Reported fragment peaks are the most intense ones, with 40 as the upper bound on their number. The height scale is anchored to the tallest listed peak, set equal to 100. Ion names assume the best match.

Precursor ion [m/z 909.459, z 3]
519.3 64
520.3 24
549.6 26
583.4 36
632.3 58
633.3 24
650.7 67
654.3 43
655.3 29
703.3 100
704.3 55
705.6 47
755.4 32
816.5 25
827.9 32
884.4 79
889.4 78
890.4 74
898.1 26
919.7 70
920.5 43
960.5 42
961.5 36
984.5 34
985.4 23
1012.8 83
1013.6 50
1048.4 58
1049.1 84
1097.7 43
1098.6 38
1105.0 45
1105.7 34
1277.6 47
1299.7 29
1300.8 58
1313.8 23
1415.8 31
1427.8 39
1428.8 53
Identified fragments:
- 519.3: y4
- 632.3: y5
- 703.3: y6
- 889.4: y7
- 960.5: y8
- 1299.7: y11
- 583.4: b5
- 654.3: b6
- 755.4: b7
- 984.5: b10
- 1097.7: b11
- 549.6: b11^2
- 1427.8: b14
- 884.4: b17^2
- 919.7: b18^2
- 1012.8: b19^2
- 1048.4: b20^2
- 1105.0: b21^2
- 520.3: y4 isotope
- 633.3: y5 isotope
- 704.3: y6 isotope
- 985.4: b10 isotope
Putative peptide: [TMT6plex]-GPAGAATGGDLSQDPELAWALEQSR - very likely, 90%
Modified residues: a TMT 6/10/11-plex tag on the N-terminus
Calculated mass: 2725.3510 Da
Share of listed intensity explained: 58%
Bond coverage: 11 of 24
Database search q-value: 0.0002
Protein: 26S proteasome non-ATPase regulatory subunit 4 (PAPYR_1174, A0ABQ8USA9)
Neutral mass: 2725.355 Da

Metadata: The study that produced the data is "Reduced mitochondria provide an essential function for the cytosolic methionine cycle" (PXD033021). The specimen is from Paratrimastix pyriformis. The sample: material: cells; tmt channels: differential centrifugation subcellular fractions (LOPIT). Enzymatic digestion was performed using trypsin. MS2 spectra: CID, acquired on Orbitrap Fusion. Fragment m/z values are accurate only to about 0.5.